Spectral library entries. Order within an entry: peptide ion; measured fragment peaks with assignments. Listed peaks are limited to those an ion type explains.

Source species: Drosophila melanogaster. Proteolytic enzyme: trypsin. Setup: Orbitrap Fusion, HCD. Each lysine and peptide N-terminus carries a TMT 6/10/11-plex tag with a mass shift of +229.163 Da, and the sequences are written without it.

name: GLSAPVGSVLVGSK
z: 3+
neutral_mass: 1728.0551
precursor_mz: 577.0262
mz_array: [145.061, 169.134, 185.165, 197.129, 213.160, 226.119, 230.170, 244.129, 254.150, 287.192, 341.182, 372.281, 376.276, 400.276, 463.308, 469.298, 487.309, 502.320, 520.330, 530.351, 540.335, 558.346, 601.388, 619.399, 655.399, 714.473, 726.473, 732.484, 754.468, 811.490, 831.553, 870.527, 880.512, 898.522, 969.596, 979.580, 997.591, 1110.675]
intensity_array: [1, 4, 7, 3, 3, 3, 12, 1, 4, 1, 2, 1, 17, 3, 24, 2, 9, 5, 100, 5, 7, 74, 2, 46, 2, 1, 3, 20, 13, 12, 1, 4, 45, 26, 3, 3, 11, 2]
ion: ["int(GS)", "int(PV-CO)", "int(VL-CO)", "int(PV)", "int(VL)", "int(VGS-H2O)", "tag ion", "int(VGS)", "int(PVG)", "b1", "int(PVGS)", "a2", "y1", "b2", "y2", "b3-H2O", "b3", "y3-H2O", "y3", "a4", "b4-H2O", "b4", "y4-H2O", "y4", "b5", "y5-H2O", "a6", "y5", "b6", "b7", "y6", "a8", "b8-H2O", "b8", "a9", "b9-H2O", "b9", "b10"]
Match confidence: 99%

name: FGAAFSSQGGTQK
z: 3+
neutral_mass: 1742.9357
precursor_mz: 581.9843
mz_array: [120.081, 147.076, 175.071, 198.087, 216.098, 230.170, 244.157, 322.700, 349.243, 376.275, 377.238, 415.238, 434.259, 477.302, 486.323, 487.307, 504.334, 505.297, 548.339, 576.334, 605.382, 644.393, 662.403, 695.407, 701.414, 719.424, 723.402, 782.440, 792.424, 810.434, 830.456, 869.472, 879.456, 897.466, 898.469]
intensity_array: [45, 3, 3, 4, 8, 53, 5, 3, 4, 62, 9, 3, 9, 9, 3, 18, 29, 45, 12, 100, 12, 7, 16, 14, 11, 42, 40, 5, 12, 18, 6, 4, 8, 5, 6]
ion: ["imm(F)", "int(SS-CO)", "int(SS)", "int(SQ-H2O)", "int(SQ)", "tag ion", "y2-NH3²⁺", "y4-H2O²⁺", "a1", "y1", "b1", "y6-H2O²⁺", "b2", "a3", "y2-H2O", "y2-NH3", "y2", "b3", "a4", "b4", "y3", "y4-H2O", "y4", "a5", "y5-H2O", "y5", "b5", "a6", "b6-H2O", "b6", "y6-NH3", "a7", "b7-H2O", "b7", "b7 M+1"]
Match confidence: 99%

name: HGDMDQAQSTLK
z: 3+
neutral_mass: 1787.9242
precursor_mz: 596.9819
mz_array: [230.170, 270.142, 335.662, 367.229, 376.275, 393.176, 457.205, 489.359, 492.724, 539.277, 590.407, 670.318, 677.439, 785.345, 788.470, 805.498, 913.404, 984.441]
intensity_array: [100, 26, 7, 11, 82, 46, 19, 35, 8, 46, 26, 13, 46, 55, 9, 10, 20, 12]
ion: ["tag ion", "b3²⁺", "b4²⁺", "b1", "y1", "b5²⁺", "b6²⁺", "y2", "b7²⁺", "b3", "y3", "b4", "y4", "b5", "y5-NH3", "y5", "b6", "b7"]
Match confidence: 99%

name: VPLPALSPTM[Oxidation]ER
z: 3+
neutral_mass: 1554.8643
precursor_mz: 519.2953
mz_array: [141.103, 157.098, 169.098, 171.113, 173.129, 175.119, 183.150, 185.092, 199.108, 201.124, 211.145, 230.171, 282.182, 293.154, 301.244, 304.162, 308.197, 325.153, 329.239, 359.664, 368.669, 369.214, 379.235, 387.199, 426.292, 451.198, 488.248, 511.382, 539.377, 552.246, 585.301, 631.289, 636.430, 649.300, 672.333, 679.473, 707.468, 736.332, 785.418, 792.557, 820.553, 849.417, 856.456, 920.455, 953.509]
intensity_array: [6, 2, 9, 1, 2, 8, 2, 2, 1, 3, 3, 11, 3, 4, 12, 3, 2, 13, 59, 1, 1, 2, 3, 3, 11, 3, 8, 13, 100, 10, 43, 1, 2, 24, 32, 12, 49, 15, 12, 1, 3, 5, 7, 2, 3]
ion: ["int(PA-CO)", "int(SP-CO)", "int(PA)", "int(PT-CO)", "int(LS-CO)", "y1", "int(PL-CO)", "int(SP)", "int(PT)", "int(LS)", "int(PL)", "tag ion", "int(LPA)", "y5-CH4SO²⁺", "a1", "y2", "int(PLP)", "y5²⁺", "b1", "y6-H2O²⁺", "y6²⁺", "int(PALS)", "int(PLPA)", "y3-CH4SO", "b2", "y3", "y4-CH4SO", "a3", "b3", "y4", "y5-CH4SO", "y5-H2O", "b4", "y5", "y6-CH4SO", "a5", "b5", "y6", "y7-CH4SO", "a6", "b6", "y7", "y8-CH4SO", "y8", "y9-CH4SO"]
Match confidence: 99%

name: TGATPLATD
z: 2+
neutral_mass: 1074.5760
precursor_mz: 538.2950
mz_array: [134.045, 145.097, 173.092, 183.149, 211.144, 217.082, 230.171, 235.093, 282.181, 288.119, 331.218, 388.240, 431.282, 459.277, 498.257, 532.331, 542.314, 560.325, 629.384, 639.368, 657.378, 742.468, 770.463, 813.506, 841.501]
intensity_array: [4, 5, 10, 9, 7, 9, 36, 28, 4, 14, 12, 7, 9, 31, 2, 14, 45, 100, 2, 4, 3, 18, 29, 3, 8]
ion: ["y1", "int(AT-CO)", "int(AT)", "int(PL-CO)", "int(PL)", "y2-H2O", "tag ion", "y2", "int(PLA)", "y3-H2O", "b1", "b2", "a3", "b3", "y5-H2O", "a4", "b4-H2O", "b4", "a5", "b5-H2O", "b5", "a6", "b6", "a7", "b7"]
Match confidence: 99%